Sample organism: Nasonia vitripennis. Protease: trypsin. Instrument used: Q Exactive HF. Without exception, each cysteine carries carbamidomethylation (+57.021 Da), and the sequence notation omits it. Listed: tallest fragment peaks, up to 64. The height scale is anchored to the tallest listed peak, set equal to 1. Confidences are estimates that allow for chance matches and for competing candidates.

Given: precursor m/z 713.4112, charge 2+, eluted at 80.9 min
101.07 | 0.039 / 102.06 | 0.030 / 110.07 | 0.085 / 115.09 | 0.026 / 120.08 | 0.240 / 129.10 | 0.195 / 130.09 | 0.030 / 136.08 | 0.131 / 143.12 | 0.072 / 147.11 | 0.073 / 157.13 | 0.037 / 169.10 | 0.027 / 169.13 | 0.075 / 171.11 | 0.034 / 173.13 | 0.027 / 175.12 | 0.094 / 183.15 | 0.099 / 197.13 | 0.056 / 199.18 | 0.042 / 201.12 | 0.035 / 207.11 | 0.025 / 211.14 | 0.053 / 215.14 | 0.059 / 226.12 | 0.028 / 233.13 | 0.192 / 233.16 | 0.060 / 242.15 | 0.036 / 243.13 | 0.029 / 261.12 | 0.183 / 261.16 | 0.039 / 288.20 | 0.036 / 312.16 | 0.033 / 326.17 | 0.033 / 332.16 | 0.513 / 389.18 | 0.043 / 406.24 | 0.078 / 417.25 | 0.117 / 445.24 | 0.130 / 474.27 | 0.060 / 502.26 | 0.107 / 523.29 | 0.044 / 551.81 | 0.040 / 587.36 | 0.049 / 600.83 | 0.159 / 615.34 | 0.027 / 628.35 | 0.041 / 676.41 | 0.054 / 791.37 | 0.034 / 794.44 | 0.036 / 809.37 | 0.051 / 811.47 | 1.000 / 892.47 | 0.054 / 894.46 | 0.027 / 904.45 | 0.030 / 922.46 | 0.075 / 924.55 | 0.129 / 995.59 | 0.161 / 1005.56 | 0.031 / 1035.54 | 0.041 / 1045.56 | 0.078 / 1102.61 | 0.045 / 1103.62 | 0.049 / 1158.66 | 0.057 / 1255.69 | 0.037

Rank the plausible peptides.
GIPYALPPISELR (prob. 99%)

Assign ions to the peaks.
| m/z | ion |
|---|---|
| 102.06 | immonium E |
| 136.08 | immonium Y |
| 143.12 | a2 |
| 171.11 | b2 |
| 175.12 | y1 |
| 288.20 | y2 |
| 332.16 | int(PYA) |
| 406.24 | y7++ |
| 417.25 | y3 |
| 445.24 | int(IPYA) |
| 474.27 | a5 |
| 502.26 | b5 |
| 587.36 | a6 |
| 615.34 | b6 |
| 628.35 | y11++ |
| 794.44 | y7-NH3 |
| 811.47 | y7 |
| 924.55 | y8 |
| 995.59 | y9 |
| 1158.66 | y10 |
| 1255.69 | y11 |
Further peaks fit a co-eluting peptide: ELNVHSEILPLDTPAFTLK, 3+, precursor 713.06. Ions: y1 147.11, b2 243.13, b7 809.37, y8 892.47, b8 922.46, y9 1005.56, b9 1035.54, y10 1102.61